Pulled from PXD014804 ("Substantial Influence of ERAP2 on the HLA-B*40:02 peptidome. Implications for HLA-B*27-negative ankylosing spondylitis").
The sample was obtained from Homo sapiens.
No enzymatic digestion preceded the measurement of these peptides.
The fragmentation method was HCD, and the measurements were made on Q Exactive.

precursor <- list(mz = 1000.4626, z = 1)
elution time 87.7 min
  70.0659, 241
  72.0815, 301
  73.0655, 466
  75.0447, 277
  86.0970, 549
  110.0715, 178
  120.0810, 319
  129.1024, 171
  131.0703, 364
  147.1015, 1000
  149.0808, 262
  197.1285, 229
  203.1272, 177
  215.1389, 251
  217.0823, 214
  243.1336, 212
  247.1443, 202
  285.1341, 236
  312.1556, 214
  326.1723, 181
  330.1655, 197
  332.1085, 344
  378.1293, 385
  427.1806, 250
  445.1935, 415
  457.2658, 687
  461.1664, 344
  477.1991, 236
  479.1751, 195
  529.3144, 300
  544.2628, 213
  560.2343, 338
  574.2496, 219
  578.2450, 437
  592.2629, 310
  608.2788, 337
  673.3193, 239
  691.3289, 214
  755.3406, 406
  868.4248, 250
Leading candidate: VFDDTLGSF
Estimated confidence: 99%
Precursor error: +0.4 ppm
Matched intensity: 37%
Backbone bonds with an ion: 4 of 8
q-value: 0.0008
Protein match: AT-rich interactive domain-containing protein 2 (ARID2, Q68CP9)
Position in protein: 209-217
Protein's organism: Homo sapiens
Annotated peaks:
- 247.1443: b2
- 477.1991: b4
- 578.2450: b5
- 691.3289: b6
- 560.2343: b5-H2O
- 673.3193: b6-H2O
- 312.1556: int. DTL-H2O
- 330.1655: int. DTL
- 332.1085: int. DDT
- 378.1293: int. FDD
- 445.1935: int. DDTL
- 479.1751: int. FDDT
- 72.0815: imm. V
- 86.0970: imm. L/I
- 120.0810: imm. F